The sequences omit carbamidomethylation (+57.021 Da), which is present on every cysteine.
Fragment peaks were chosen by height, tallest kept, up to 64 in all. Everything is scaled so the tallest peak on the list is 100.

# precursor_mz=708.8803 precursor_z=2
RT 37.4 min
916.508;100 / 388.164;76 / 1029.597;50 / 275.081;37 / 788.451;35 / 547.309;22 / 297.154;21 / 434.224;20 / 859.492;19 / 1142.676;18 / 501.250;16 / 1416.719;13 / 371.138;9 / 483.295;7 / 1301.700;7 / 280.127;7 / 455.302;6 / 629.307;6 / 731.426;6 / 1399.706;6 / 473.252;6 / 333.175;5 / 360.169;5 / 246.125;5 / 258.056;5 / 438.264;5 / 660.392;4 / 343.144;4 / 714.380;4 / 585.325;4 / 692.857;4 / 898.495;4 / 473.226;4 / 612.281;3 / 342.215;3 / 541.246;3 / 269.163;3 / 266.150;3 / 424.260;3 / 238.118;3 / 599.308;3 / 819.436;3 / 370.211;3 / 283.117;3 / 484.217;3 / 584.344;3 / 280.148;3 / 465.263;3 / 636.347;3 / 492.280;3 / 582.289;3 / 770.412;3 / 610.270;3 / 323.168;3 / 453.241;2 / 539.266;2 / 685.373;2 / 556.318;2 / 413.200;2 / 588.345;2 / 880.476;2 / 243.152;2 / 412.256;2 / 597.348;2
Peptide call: NCLIGAGALITEGK
Assignment confidence: 99%
Alternative assignments: none
Mods: only the fixed ones
Calculated mass: 1415.7443 Da
Bonds covered: 10 of 13
Organism: Caulobacter vibrioides
Identified fragments:
333.175	y3
434.224	y4
547.309	y5
660.392	y6
731.426	y7
788.451	y8
859.492	y9
916.508	y10
1029.597	y11
1142.676	y12
275.081	b2
388.164	b3
501.250	b4
629.307	b6
898.495	y10-H2O
258.056	b2-NH3
371.138	b3-NH3
484.217	b4-NH3
541.246	b5-NH3
612.281	b6-NH3
360.169	a3
473.252	a4

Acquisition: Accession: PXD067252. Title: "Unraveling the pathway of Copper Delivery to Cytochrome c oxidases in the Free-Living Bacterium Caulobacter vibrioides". Sampled organism(s): Caulobacter vibrioides NA1000. Sample details: strain: NA1000; material: whole cells. Digest: trypsin. Run on timsTOF Pro.